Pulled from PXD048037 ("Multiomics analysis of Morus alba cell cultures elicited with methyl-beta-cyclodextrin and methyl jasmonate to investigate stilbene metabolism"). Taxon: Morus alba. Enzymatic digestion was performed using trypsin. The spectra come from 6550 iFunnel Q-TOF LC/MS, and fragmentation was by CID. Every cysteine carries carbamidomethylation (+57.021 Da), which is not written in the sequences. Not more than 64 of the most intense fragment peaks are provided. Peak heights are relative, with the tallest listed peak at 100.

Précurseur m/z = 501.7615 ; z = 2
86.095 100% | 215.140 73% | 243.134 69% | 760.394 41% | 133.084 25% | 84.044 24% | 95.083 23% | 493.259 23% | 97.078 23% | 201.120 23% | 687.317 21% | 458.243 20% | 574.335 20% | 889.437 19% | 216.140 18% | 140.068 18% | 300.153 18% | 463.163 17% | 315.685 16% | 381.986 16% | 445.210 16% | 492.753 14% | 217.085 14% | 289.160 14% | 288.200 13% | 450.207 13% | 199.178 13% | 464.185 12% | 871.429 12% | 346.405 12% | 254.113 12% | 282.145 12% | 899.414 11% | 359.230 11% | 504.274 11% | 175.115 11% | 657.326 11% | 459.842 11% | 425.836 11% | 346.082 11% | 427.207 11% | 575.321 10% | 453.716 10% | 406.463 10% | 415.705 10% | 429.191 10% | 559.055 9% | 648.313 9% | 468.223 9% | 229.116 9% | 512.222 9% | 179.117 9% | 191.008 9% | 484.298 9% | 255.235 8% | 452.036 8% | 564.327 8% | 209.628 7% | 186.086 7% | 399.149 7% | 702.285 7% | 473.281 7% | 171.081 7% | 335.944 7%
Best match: LEGETNALR (prob. 0.90)
Formula: C41H71N13O16
Theoretical neutral mass: 1001.5142 Da
Precursor mass error: -5.7 ppm
Explained intensity: 45%
Backbone bonds with an ion: 7 of 8
Peak labels: immonium E-H2O 84.044 | immonium L/I 86.095 | y1+ 175.115 | internal NA 186.086 | a2+ 215.140 | b2+ 243.134 | b3-H2O+ 282.145 | y2+ 288.200 | b3+ 300.153 | b4+ 429.191 | y4+ 473.281 | prec-H2O++ 492.753 | prec-NH3++ 493.259 | y5+ 574.335 | y7+ 760.394 | y8-H2O+ 871.429 | y8+ 889.437